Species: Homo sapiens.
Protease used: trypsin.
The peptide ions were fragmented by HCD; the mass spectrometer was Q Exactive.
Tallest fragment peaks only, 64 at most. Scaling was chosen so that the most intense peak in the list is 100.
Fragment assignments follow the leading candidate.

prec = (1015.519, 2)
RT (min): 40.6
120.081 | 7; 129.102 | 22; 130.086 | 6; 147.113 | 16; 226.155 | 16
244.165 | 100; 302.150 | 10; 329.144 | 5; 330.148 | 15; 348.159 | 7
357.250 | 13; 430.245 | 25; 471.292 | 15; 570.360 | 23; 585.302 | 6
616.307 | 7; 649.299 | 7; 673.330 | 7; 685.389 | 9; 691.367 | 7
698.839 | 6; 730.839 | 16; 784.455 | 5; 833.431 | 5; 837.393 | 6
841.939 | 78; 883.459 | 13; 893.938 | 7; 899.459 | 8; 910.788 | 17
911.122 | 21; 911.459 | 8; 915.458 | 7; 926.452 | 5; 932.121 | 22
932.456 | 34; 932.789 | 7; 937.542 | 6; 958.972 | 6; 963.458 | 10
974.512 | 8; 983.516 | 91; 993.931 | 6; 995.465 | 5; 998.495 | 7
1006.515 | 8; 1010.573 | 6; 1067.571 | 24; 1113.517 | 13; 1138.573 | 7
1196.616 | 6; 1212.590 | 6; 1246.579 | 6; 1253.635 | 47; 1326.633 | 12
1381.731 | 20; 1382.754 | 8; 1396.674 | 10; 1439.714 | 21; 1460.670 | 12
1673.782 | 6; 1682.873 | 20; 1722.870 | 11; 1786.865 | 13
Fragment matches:
- imm(F), 120.081
- y1-H2O, 129.102
- y1-NH3, 130.086
- y1, 147.113
- y2-H2O, 226.155
- y2, 244.165
- internal-PGF, 302.150
- internal-DVN, 329.144
- b3-H2O, 330.148
- b3, 348.159
- y3, 357.250
- internal-PGFK, 430.245
- y4, 471.292
- y5, 570.360
- b6-CH4SO, 585.302
- internal-PGFKGE, 616.307
- b6, 649.299
- b13²⁺, 673.330
- y6, 685.389
- y13²⁺, 691.367
- b14²⁺, 730.839
- y7, 784.455
- y16-NH3²⁺, 833.431
- b16²⁺, 837.393
- y16²⁺, 841.939
- y17-CH4SO²⁺, 883.459
- b17²⁺, 893.938
- b9-CH4SO, 899.459
- y17²⁺, 915.458
- y18²⁺, 958.972
- b9, 963.458
- parent-CH4SO²⁺, 983.516
- parent-H2O²⁺, 1006.515
- y10, 1067.571
- y11, 1196.616
- b12, 1246.579
- y12, 1253.635
- y13, 1381.731
- b14-CH4SO, 1396.674
- b14, 1460.670
- b16, 1673.782
- y16, 1682.873
- b17-CH4SO, 1722.870
- b17, 1786.865
Possible identities:
* ISM[Oxidation]PGFKGEGPEVDVNLPK [firm, 99%]
Theoretical neutral mass: 2029.0190 Da; Intensity explained: 77%; Cleavages seen: 14 of 18; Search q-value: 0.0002; Organism: Homo sapiens; Residues the ladder does not order: P4-F6, G10-E12